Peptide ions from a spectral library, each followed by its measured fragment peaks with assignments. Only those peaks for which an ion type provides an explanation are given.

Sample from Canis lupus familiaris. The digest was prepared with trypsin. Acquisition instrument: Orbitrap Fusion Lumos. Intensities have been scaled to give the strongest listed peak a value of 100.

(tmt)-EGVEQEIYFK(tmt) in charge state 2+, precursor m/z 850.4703
> 230.170 100 (whole tag)
> 258.107 10 (int EQ)
> 331.217 25 (a1)
> 359.213 27 (b1)
> 376.276 46 (y1)
> 416.233 25 (b2)
> 487.308 24 (a3)
> 515.303 34 (b3)
> 523.345 35 (y2)
> 644.346 34 (b4)
> 686.408 35 (y3)
> 772.406 36 (b5)
> 799.495 19 (y4)
> 873.453 31 (a6)
> 901.447 92 (b6)
> 986.532 13 (a7)
> 1014.533 42 (b7)
> 1056.587 10 (y6)
> 1177.595 33 (b8)
> 1185.631 18 (y7)
> 1341.719 16 (y9)
Confidence in the match: 0.99

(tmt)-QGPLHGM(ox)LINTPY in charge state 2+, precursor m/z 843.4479
> 110.071 29 (Imm-H)
> 136.075 10 (Imm-Y)
> 205.064 9 (int GM(ox))
> 216.098 13 (int NT)
> 230.170 58 (whole tag)
> 279.134 66 (y2)
> 318.147 11 (int GM(ox)L)
> 330.233 14 (a1)
> 358.229 31 (b1)
> 415.250 17 (b2)
> 476.213 8 (y4-H2O)
> 597.394 35 (a4)
> 625.388 65 (b4)
> 734.452 21 (a5)
> 762.446 63 (b5)
> 819.468 84 (b6)
> 902.505 74 (b7-CH4SO)
> 966.503 100 (b7)
> 1015.588 25 (b8-CH4SO)
> 1051.591 26 (a8)
> 1079.588 16 (b8)
Confidence in the match: 0.99